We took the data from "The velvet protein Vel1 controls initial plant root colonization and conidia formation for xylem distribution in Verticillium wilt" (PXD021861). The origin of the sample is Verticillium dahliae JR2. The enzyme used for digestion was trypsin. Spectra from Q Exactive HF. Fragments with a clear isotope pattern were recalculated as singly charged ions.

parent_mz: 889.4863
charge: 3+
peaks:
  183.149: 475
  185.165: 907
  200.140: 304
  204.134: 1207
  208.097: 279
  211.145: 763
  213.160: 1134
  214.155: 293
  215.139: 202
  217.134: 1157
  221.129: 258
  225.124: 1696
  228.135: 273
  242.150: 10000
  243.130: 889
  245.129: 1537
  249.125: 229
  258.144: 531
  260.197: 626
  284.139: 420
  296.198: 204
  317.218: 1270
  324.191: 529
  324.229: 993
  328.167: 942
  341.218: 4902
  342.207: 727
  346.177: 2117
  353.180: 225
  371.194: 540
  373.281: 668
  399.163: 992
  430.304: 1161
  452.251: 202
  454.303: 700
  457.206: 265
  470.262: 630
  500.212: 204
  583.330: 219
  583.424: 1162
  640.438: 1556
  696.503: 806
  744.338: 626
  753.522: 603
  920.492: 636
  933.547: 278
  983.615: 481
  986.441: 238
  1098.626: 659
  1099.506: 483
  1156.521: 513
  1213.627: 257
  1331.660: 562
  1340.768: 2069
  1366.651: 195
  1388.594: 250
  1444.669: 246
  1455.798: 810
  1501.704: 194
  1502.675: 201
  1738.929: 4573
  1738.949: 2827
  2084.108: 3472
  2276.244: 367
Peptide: LQVLEPFTPWDGK[Carbamidomethyl]DATDLPILIK, probability 0.65
Neutral mass: 2665.437 Da
What each peak is:
ion	m/z
y2	260.197
y3	373.281
y5	583.424
y6	696.503
y9	983.615
y12	1340.768
y13	1455.798
y15	1738.929
y16++	920.492
y18	2084.108
b2	242.150
b3	341.218
b4	454.303
b2-NH3	225.124
b3-NH3	324.191
a2	214.155
int. LP-CO	183.149
int. VL-CO	185.165
int. QV-CO	200.140
int. LP	211.145
int. VL	213.160
int. PF-CO	217.134
int. FT-CO	221.129
int. QV	228.135
int. PF	245.129
int. FT	249.125
int. PW	284.139
int. LPI	324.229
int. PFT-H2O	328.167
int. PFT	346.177
int. PWD	399.163
int. QVLE	470.262
int. TPWD	500.212
int. PFTPWD	744.338